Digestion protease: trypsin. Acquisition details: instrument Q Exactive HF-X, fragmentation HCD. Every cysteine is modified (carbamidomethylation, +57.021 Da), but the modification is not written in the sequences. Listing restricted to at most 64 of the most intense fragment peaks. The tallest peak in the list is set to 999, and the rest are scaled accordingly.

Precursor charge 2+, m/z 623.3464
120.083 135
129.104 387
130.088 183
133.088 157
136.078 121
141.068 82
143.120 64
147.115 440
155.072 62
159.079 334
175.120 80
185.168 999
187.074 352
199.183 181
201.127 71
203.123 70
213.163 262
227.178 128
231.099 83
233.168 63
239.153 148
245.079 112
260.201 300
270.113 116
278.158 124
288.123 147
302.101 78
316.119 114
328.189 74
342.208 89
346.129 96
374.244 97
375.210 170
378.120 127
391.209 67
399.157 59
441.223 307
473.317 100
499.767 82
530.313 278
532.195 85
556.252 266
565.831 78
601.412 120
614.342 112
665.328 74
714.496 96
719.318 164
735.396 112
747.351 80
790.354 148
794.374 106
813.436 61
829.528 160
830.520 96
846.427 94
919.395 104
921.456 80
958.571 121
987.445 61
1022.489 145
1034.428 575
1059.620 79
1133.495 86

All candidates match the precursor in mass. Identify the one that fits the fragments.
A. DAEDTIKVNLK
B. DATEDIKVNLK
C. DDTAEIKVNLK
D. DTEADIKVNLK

Candidate B.

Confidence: near certain
Explained peaks:
y1	147.115
y1-H2O	129.104
b2	187.074
a2	159.079
y2	260.201
y9(2+)	530.313
y1-NH3	130.088
y7	829.528
b3	288.123
y8	958.571
y5	601.412
b3-H2O	270.113
precursor-H2O(2+)	614.342
y4	473.317
y3	374.244
y6	714.496
TED internal	346.129
b5	532.195
y9	1059.620
y10(2+)	565.831
b4-H2O	399.157